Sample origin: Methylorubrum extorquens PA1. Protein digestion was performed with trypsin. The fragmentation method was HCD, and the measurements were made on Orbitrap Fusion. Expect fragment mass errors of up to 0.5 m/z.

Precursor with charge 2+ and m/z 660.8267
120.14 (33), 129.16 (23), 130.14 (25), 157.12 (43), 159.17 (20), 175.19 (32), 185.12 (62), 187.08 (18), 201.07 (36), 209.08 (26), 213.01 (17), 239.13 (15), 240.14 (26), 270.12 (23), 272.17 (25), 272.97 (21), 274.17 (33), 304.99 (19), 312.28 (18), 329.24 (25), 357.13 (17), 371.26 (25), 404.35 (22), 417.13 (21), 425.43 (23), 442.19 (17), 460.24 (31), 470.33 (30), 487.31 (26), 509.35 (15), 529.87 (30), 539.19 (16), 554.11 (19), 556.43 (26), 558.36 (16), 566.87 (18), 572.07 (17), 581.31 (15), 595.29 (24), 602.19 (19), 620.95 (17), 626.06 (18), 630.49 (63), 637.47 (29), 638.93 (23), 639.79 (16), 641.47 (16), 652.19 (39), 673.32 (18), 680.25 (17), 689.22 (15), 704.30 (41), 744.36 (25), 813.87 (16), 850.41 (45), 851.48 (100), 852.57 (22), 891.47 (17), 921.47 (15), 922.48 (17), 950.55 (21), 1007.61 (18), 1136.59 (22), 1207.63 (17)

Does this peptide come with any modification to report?
None.

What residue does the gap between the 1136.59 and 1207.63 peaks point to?
The step is 71.04; alanine (A) has residue mass 71.04 and matches it.

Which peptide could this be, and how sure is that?
LAEGVFDEADVR (0.99)

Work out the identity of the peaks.
120.14 [Imm-F], 157.12 [a2], 175.19 [y1], 185.12 [b2], 274.17 [y2], 371.26 [b4], 460.24 [y4], 470.33 [b5], 652.19 [p-18^2], 704.30 [y6], 851.48 [y7], 852.57 [y7+i], 950.55 [y8], 1007.61 [y9], 1136.59 [y10], 1207.63 [y11]

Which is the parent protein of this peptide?
Alpha/beta hydrolase (KEC54_12240, A0AAX3WP16), residues 69 to 80 (not unique: other genes encoding it, 1).

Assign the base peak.
Assignment for m/z 851.48: y7, i.e. the last 7 residues (FDEADVR), charge 1+.

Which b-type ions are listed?
b2, b4 and b5.

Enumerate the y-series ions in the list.
y1, y2, y4, y6, y7, y8, y9, y10 and y11.